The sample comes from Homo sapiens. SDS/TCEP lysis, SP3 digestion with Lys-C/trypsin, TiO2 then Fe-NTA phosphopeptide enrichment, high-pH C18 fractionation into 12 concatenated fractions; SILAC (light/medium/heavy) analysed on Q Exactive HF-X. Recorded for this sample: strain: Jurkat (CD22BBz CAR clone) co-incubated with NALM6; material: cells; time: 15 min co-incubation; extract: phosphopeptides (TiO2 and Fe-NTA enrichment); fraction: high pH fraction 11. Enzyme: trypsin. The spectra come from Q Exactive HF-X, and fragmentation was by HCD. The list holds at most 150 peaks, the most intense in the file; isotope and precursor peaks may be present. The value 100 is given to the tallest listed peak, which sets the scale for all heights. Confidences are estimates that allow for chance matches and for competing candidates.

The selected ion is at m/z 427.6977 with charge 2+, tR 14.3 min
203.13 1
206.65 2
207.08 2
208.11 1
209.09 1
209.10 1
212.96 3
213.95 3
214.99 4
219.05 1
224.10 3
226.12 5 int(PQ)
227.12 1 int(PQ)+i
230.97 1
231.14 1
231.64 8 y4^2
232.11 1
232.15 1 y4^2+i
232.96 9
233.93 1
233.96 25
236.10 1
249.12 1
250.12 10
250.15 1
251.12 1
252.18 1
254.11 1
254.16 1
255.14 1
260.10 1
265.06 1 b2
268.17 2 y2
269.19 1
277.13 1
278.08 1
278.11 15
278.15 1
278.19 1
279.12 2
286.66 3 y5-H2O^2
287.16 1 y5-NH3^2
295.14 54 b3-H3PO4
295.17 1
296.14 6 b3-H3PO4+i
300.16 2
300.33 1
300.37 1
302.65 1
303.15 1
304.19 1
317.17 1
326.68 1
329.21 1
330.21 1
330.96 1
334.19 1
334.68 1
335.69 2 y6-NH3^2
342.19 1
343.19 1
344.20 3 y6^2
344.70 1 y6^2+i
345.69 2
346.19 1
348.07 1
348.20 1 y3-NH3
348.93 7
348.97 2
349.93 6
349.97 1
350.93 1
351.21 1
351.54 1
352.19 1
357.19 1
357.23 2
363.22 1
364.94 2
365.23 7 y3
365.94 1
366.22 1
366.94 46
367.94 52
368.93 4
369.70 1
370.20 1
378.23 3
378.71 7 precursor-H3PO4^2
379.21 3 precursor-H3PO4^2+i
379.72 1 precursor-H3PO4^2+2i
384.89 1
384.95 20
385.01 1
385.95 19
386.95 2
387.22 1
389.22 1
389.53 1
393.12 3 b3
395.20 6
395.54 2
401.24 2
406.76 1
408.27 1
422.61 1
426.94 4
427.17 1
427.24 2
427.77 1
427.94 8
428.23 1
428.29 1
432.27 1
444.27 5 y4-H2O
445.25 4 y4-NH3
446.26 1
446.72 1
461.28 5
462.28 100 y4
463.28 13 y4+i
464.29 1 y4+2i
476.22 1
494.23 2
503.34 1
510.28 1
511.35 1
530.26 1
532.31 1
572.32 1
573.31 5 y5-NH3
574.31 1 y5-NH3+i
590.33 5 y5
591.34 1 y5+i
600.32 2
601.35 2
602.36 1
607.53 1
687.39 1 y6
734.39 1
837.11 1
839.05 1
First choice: S[+79.9663]PQPPSR[+6.0201]
Probability: 99%
Modified residues: phosphorylation on S1 and a heavy SILAC label on R7; Elemental formula: C26[13C]6H54N11O14P; Monoisotopic mass: 853.3791 Da; Precursor mass error: +2.1 ppm; Intensity explained: 42%; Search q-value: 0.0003; From protein: Zinc finger CCCH domain-containing protein 18 (ZC3H18, Q86VM9); Residues: 487-493; Protein's organism: Homo sapiens; Precursor neutral mass: 853.381 Da